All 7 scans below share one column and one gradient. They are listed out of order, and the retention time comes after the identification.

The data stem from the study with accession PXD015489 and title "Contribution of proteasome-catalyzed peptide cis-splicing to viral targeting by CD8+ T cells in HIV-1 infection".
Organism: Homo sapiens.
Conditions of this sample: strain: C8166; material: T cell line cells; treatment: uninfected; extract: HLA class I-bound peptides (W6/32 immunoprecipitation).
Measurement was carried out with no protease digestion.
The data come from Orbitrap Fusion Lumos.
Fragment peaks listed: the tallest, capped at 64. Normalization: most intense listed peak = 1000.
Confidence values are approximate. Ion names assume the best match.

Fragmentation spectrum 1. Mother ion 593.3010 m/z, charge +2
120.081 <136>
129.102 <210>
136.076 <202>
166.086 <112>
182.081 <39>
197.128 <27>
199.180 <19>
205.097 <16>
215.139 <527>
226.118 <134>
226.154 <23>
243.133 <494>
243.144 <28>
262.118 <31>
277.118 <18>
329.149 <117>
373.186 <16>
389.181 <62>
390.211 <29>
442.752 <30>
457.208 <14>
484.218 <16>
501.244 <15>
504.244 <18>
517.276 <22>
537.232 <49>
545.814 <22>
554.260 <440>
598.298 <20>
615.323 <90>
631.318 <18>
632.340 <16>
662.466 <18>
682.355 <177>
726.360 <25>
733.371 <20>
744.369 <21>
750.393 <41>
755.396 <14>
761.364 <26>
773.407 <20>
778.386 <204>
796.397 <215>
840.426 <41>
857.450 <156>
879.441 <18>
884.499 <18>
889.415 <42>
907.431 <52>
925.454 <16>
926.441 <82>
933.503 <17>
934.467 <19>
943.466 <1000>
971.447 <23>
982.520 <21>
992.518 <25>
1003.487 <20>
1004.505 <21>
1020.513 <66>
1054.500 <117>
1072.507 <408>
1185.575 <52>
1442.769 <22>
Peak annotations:
943.47: y7
215.14: a2
243.13: b2
554.26: y4
1072.51: y8
796.40: y6
136.08: imm. Y
682.36: y5
857.45: b7
120.08: imm. F
226.12: int(PQ)
1054.50: y8-H2O
329.15: y2
166.09: y1
926.44: y7-NH3
1020.51: b8
389.18: int(PQY)
537.23: y4-NH3
840.43: b7-NH3
262.12: int(FN)
390.21: int(FNK)
243.14: int(NK)
992.52: a8
226.15: int(KP)
517.28: int(KPQY)
1003.49: b8-NH3
504.24: b4
277.12: int(EF)
632.34: b5
457.21: y3
Leading candidate: IEFNKPQYF
Estimated confidence: 99%
RT (min): 53.6

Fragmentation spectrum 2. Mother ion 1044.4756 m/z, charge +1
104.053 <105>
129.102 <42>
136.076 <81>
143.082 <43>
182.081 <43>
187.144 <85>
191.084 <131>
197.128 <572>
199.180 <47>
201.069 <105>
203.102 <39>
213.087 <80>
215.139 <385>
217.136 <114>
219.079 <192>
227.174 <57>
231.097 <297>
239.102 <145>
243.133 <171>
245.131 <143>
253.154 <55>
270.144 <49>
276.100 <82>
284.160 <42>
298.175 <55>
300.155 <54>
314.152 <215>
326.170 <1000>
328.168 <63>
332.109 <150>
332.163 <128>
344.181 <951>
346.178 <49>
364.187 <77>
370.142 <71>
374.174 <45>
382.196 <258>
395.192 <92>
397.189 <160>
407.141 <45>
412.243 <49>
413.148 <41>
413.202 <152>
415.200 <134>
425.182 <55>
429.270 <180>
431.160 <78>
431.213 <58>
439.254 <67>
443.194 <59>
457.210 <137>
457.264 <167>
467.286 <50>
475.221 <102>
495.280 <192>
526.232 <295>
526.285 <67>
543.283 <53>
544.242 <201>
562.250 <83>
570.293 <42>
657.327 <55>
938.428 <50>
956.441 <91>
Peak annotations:
344.18: b3
215.14: b2
314.15: int(IMS-H2O)
429.27: a4
457.26: b4
239.10: y2
332.16: int(IMS)
104.05: imm. M
475.22: int(TEIM)
187.14: a2
276.10: int(SMG)
136.08: imm. Y
370.14: y3
439.25: b4-H2O
657.33: b6-H2O
374.17: int(EIM)
407.14: int(MSMG)
182.08: y1
570.29: b5-H2O
Leading candidate: LTEIMSMGY
Estimated confidence: 99%
RT (min): 68.9

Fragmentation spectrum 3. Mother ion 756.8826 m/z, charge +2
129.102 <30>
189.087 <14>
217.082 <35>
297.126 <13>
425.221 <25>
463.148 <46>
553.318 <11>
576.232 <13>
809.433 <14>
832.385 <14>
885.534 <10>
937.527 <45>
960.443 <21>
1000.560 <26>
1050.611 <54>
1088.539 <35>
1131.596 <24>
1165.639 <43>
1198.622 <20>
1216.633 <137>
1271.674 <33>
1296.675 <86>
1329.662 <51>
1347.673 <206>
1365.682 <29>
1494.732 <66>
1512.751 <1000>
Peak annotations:
1512.75: precursor
1347.67: b11
1216.63: b10
1296.68: y10
1050.61: y8
1329.66: b11-H2O
463.15: b4
937.53: y7
1165.64: y9
1088.54: b9
217.08: b2
425.22: y3
960.44: b8
1198.62: b10-H2O
832.39: b7
809.43: y6
189.09: a2
576.23: b5
297.13: y2
553.32: y4
Leading candidate: SEMDIKQQKKMF
Estimated confidence: 99%
RT (min): 30.8

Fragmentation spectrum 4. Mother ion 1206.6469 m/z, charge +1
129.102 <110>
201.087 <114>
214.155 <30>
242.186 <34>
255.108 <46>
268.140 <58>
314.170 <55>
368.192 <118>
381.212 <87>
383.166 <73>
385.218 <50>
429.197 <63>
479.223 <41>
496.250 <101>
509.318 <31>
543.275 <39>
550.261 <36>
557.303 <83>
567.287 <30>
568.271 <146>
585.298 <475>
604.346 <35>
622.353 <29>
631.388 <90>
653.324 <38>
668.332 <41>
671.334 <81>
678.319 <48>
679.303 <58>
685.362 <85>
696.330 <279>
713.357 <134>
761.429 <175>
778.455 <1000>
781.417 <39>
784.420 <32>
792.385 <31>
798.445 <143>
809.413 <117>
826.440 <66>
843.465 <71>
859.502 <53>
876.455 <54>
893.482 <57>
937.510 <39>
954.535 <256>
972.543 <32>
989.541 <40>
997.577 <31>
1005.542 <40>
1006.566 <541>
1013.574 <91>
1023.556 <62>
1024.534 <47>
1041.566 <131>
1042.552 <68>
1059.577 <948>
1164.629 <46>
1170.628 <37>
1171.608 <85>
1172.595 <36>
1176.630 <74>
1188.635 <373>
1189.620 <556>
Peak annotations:
778.46: y6
1189.62: precursor-NH3
1006.57: y8
585.30: b5
1188.64: precursor-H2O
696.33: b6-NH3
954.54: b8
761.43: y6-NH3
568.27: b5-NH3
798.45: a7
713.36: b6
1041.57: b9
809.41: b7-NH3
201.09: b2
1013.57: a9
381.21: y3
685.36: a6
557.30: a5
826.44: b7
429.20: b4
1023.56: b9-H2O
893.48: y7
314.17: b3
876.46: y7-NH3
385.22: int(LDR)
1024.53: b9-NH3
989.54: y8-NH3
937.51: b8-NH3
604.35: y5-H2O
242.19: int(IK)
567.29: b5-H2O
622.35: y5
Leading candidate: AELDRQIKSF
Estimated confidence: 99%
RT (min): 35.6

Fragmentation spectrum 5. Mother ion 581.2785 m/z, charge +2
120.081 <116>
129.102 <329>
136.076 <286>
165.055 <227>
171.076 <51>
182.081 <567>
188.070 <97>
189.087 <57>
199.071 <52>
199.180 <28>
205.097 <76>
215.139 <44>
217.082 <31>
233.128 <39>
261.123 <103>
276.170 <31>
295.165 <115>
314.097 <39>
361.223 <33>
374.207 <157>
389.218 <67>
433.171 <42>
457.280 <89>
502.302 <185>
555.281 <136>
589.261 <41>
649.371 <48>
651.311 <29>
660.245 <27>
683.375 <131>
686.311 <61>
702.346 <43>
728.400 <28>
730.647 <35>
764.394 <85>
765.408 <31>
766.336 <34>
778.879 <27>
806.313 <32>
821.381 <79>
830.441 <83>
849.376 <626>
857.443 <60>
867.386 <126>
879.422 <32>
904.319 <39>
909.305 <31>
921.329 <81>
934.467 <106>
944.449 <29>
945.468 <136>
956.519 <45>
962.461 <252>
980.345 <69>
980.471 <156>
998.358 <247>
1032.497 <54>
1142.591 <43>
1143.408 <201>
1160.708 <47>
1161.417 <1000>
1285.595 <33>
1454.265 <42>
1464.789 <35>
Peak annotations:
849.38: b7-H2O
182.08: y1
136.08: imm. Y
962.46: b8-H2O
502.30: int(KPYL)
374.21: int(PYL)
980.47: b8
945.47: y7
555.28: y4
683.38: y5
867.39: b7
120.08: imm. F
295.17: y2
261.12: int(PY)
830.44: y6
389.22: int(KPY)
686.31: b6-H2O
189.09: a2
1032.50: y8
199.07: b2-H2O
589.26: b5-H2O
314.10: b3-H2O
233.13: int(PY-CO)
276.17: int(FK)
217.08: b2
Leading candidate: ESDFKPYLY
Estimated confidence: 99%
RT (min): 54.7

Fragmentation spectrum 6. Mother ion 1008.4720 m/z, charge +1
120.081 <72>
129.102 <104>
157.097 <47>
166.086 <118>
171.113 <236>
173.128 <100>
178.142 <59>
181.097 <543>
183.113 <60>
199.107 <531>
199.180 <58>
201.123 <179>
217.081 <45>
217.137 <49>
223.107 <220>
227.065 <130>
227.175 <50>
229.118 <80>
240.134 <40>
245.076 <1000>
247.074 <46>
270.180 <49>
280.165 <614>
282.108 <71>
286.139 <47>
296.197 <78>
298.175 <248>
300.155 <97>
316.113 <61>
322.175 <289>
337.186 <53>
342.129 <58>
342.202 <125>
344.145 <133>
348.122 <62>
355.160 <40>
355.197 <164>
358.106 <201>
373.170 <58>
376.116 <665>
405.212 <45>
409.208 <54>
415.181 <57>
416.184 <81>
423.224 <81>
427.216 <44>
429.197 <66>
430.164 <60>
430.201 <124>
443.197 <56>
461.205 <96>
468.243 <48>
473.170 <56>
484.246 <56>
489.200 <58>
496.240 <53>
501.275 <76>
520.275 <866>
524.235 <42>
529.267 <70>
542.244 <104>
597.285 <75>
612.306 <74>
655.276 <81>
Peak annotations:
245.08: b2
520.28: y5
376.12: b3
280.17: int(PTV-H2O)
322.18: y3
298.18: int(PTV)
223.11: y2
355.20: int(PTVG)
166.09: y1
461.21: a4
423.22: y4
120.08: imm. F
348.12: a3
489.20: b4
405.21: y4-H2O
217.08: a2
Leading candidate: EDMIPTVGF
Estimated confidence: 99%
RT (min): 82.7

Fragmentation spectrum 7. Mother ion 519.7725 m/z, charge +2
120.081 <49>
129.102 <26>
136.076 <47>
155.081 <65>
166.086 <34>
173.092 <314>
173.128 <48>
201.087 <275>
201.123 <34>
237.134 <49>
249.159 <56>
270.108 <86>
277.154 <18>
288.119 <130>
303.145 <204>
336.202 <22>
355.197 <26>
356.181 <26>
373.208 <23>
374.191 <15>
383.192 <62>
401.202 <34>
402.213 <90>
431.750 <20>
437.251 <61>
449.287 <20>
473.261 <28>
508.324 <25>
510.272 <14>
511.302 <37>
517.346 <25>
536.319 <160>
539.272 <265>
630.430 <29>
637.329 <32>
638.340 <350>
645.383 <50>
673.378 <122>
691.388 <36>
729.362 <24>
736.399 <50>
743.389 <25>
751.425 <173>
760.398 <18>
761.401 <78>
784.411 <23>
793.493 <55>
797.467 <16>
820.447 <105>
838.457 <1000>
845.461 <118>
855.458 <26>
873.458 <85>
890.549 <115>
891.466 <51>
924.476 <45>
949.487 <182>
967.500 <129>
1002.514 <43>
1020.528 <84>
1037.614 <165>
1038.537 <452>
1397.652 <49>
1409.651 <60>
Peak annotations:
838.46: y7
1038.54: precursor
638.34: y5
173.09: a2
201.09: b2
539.27: y4
303.15: y2
949.49: y8-H2O
751.43: y6
288.12: b3
967.50: y8
845.46: a8
820.45: y7-H2O
402.21: y3
270.11: b3-H2O
873.46: b8
383.19: b4-H2O
437.25: int(SLVH)
736.40: b7
120.08: imm. F
237.13: int(VH)
173.13: int(SL-CO)
166.09: y1
201.12: int(SL)
401.20: b4
637.33: b6
473.26: int(VHVH)
373.21: a4
336.20: int(VHV)
449.29: int(LVHV)
374.19: int(HVH)
Leading candidate: AESLVHVHF
Estimated confidence: 99%
RT (min): 42.5